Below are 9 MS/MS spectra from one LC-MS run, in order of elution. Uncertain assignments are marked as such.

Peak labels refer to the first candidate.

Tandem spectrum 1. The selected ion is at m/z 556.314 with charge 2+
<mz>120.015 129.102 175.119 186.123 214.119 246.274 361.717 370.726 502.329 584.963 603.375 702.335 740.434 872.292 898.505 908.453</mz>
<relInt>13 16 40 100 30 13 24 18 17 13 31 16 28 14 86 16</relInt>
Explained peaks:
y1	175.12
a2	186.12
b2	214.12
y6-H2O++	361.72
y6++	370.73
y4	502.33
y5	603.38
y6	740.43
y8	898.51
Possible identities:
- NVGTHTTLLR, firm

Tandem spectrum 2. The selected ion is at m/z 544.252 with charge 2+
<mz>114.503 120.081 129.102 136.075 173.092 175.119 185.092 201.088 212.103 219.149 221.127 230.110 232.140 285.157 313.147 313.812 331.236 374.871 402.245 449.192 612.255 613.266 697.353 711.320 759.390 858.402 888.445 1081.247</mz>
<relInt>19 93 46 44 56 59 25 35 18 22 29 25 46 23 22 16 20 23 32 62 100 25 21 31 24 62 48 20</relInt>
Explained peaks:
imm. F	120.08
imm. Y	136.08
y1	175.12
b2-H2O	212.10
b2	230.11
y4	449.19
y5	612.26
y6	711.32
y7	858.40
Possible identities:
- QTFVYGGC[Carbamidomethyl]R, firm

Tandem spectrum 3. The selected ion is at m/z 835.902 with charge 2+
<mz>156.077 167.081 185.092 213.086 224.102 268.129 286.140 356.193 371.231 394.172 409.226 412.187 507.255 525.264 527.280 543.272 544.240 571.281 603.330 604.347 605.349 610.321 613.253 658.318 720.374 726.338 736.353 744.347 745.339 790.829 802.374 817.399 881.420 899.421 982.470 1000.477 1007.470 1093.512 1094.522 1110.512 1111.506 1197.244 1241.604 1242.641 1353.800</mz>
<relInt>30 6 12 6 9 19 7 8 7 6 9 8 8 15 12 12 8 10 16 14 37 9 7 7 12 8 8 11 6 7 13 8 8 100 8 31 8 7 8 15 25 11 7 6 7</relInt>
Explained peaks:
y1	156.08
internal SP-H2O	167.08
internal SP	185.09
b3-H2O	224.10
internal PST-H2O	268.13
internal PST	286.14
y3	356.19
y4-H2O	409.23
b5-H2O	412.19
b6-H2O	525.26
internal PSTLQ	527.28
b6	543.27
y6	571.28
y7	658.32
y8	745.34
y9	802.37
y10-H2O	881.42
y10	899.42
y11-H2O	982.47
y11	1000.48
y12-H2O	1110.51
y12-NH3	1111.51
y13	1241.60
Possible identities:
- GSPSTLQTPGSSSGASLH, firm

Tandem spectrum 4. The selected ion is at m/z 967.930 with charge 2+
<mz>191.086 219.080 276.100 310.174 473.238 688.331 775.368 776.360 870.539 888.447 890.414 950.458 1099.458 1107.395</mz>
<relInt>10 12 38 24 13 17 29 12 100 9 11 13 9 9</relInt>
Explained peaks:
a2	191.09
b2	219.08
b3	276.10
y2	310.17
y3	473.24
y5	688.33
y6	775.37
y7	888.45
Possible identities:
- SMGLSNNDNNISSQYYK, good

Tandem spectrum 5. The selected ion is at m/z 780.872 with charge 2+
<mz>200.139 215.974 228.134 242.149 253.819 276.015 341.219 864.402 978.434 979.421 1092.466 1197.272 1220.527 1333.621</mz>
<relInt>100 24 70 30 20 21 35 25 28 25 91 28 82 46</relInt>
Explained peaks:
a2	200.14
b2	228.13
internal LQ	242.15
b3	341.22
y8	978.43
y9	1092.47
y10	1220.53
y11	1333.62
Possible identities:
- NLLQNNNCNMNIR, good

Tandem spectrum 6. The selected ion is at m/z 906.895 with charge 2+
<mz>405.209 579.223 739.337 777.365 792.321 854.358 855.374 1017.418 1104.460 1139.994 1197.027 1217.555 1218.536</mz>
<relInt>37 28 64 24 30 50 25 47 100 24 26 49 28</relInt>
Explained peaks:
y4	405.21
b5-NH3	579.22
y7	739.34
y8	854.36
y9	1017.42
y10	1104.46
y11	1217.56
Possible identities:
- YGNNFLSYN[Deamidated]GNYGSNK, good

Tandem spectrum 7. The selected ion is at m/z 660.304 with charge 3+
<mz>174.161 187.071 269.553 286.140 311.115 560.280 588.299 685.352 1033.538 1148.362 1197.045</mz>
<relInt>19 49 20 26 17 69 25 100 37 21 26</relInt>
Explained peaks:
b2	187.07
y10++	560.28
Possible identities:
- EGRGESENAGTNQETRSR at M+1, tentative

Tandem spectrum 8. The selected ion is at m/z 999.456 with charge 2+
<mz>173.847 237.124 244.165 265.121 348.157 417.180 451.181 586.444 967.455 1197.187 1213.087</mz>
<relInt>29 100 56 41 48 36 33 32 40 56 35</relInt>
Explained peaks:
a2	237.12
y2	244.17
b2	265.12
b3-H2O	348.16
internal TYDA	451.18
y9	967.46
Possible identities:
- TYTYDALDSSDLSSSFPK at M+1, tentative

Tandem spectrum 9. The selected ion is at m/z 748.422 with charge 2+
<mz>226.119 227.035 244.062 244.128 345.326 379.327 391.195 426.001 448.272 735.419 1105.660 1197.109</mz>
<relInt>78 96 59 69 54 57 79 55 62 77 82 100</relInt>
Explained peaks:
b2-H2O	226.12
b2	244.13
b3	391.20
y4	448.27
y7	735.42
Possible identities:
- DKFLASVSTVLTSK, fair

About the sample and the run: The study asks how the CCCH zinc finger protein MD3 controls male gametocyte development in Plasmodium falciparum. Proximity labelling (BioID) of MD3 in gametocytes, followed by mass spectrometry of the biotinylated proteins, was used to map its interaction network. BioID proximity labelling in gametocytes, streptavidin enrichment of biotinylated proteins, then LC-MS/MS proteomics. Sample conditions: organism: Plasmodium falciparum. enzyme=trypsin. The fragmentation method was HCD.